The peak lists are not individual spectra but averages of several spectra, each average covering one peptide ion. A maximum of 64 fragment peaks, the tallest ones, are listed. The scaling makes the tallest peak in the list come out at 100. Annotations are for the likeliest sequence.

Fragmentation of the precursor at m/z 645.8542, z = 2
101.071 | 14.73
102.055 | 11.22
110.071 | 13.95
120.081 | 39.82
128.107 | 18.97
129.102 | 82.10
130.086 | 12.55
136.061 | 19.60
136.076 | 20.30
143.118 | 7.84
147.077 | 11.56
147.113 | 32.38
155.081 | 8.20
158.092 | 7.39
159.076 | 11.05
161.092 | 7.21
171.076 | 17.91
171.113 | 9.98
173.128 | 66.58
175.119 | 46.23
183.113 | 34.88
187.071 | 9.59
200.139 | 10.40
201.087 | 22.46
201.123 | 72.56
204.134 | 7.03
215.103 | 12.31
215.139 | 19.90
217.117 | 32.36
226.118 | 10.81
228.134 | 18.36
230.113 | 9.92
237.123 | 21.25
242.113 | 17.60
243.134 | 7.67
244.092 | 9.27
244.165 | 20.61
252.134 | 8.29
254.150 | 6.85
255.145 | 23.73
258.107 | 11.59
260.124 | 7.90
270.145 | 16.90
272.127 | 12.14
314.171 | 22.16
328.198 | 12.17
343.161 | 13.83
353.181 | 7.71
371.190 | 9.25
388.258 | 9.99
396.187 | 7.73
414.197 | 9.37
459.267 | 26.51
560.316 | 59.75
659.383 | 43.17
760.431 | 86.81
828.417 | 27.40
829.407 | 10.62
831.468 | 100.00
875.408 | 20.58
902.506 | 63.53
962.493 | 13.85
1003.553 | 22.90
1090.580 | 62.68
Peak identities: [(143.118, "internal GI-CO"), (158.092, "y1-NH3"), (159.076, "internal TG"), (171.113, "internal GI"), (173.128, "a2"), (175.119, "y1"), (183.113, "b2-H2O"), (200.139, "internal IN-CO"), (201.123, "b2"), (228.134, "internal IN"), (242.113, "internal STA-H2O"), (260.124, "internal STA"), (270.145, "b3-H2O"), (371.190, "b4-H2O"), (459.267, "y4"), (560.316, "y5"), (659.383, "y6"), (760.431, "y7"), (831.468, "y8"), (902.506, "y9"), (1003.553, "y10"), (1090.580, "y11")]
Top hit: VTSTAATVTGINR - 99%
Formula: C53H95N17O20
Matched intensity: 53%
Bonds covered: 9 of 12
Protein: Antigen 43 (flu, P39180)
Species: Escherichia coli

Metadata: The specimen is from Escherichia coli. Method used for fragmentation: HCD.